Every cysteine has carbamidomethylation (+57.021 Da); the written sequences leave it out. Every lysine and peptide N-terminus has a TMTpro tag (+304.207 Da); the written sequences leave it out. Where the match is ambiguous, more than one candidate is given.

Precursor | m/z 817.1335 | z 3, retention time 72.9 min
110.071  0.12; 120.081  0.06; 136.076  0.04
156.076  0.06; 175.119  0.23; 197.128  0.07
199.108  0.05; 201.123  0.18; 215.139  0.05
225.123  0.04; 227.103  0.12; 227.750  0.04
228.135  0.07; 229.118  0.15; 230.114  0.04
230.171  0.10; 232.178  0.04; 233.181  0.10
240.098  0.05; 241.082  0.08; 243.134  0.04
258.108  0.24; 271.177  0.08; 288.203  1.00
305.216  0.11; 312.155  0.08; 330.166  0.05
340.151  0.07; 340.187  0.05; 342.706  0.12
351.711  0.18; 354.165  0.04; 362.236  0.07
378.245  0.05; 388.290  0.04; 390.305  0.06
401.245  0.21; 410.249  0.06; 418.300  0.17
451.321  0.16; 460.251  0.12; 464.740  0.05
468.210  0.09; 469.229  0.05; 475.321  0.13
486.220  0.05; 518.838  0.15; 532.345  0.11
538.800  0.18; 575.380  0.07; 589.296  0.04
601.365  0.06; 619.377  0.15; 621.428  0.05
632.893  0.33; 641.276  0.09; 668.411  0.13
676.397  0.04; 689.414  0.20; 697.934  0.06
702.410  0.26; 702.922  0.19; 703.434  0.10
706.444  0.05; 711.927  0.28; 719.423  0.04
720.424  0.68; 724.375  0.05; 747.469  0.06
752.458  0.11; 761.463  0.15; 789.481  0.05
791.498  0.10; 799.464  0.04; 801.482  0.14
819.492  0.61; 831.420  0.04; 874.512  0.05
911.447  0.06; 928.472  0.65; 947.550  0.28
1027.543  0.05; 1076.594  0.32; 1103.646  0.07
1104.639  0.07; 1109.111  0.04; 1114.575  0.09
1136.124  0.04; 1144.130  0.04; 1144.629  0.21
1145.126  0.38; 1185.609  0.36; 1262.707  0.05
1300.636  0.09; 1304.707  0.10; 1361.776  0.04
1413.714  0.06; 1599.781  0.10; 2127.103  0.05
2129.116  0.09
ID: LKGEIDASVPELEGDLR (confident, 99%)
Modified residues: only the fixed ones | Elemental formula: C95[13C]14H183N23[15N]4O35 | Matched intensity: 41% | Backbone bonds with an ion: 14 of 16 | Precursor neutral mass: 2448.379 Da | Stretches of unproven order: G3-E4, G14-D15
Matched peaks:
175.119  y(1)
271.177  y(2)-NH3
288.203  y(2)
305.216  whole tag
340.187  int(PEL)
390.305  a(1)
418.300  b(1)
460.251  y(4)
464.740  y(8)^2+
469.229  int(PELE)
518.838  b(4)^2+
575.380  b(5)^2+
589.296  y(5)
601.365  int(KGE-H2O)
619.377  int(KGE)
632.893  b(6)^2+
641.276  int(PELEGD)
668.411  b(7)^2+
702.922  b(8)-H2O^2+
711.927  b(8)^2+
752.458  b(9)-H2O^2+
761.463  b(9)^2+
801.482  b(10)-NH3^2+
831.420  y(7)
874.512  b(11)^2+
911.447  y(8)-NH3
928.472  y(8)
1027.543  y(9)
1114.575  y(10)
1185.609  y(11)
1300.636  y(12)
1413.714  y(13)
1599.781  y(15)

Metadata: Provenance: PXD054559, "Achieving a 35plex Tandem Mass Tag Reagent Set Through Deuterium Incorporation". The sample was obtained from Homo sapiens. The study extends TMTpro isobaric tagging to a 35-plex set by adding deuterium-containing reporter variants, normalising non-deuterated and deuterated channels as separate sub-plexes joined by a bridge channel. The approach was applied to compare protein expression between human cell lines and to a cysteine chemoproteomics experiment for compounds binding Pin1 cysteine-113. Protease: trypsin. Precursors were fragmented using HCD.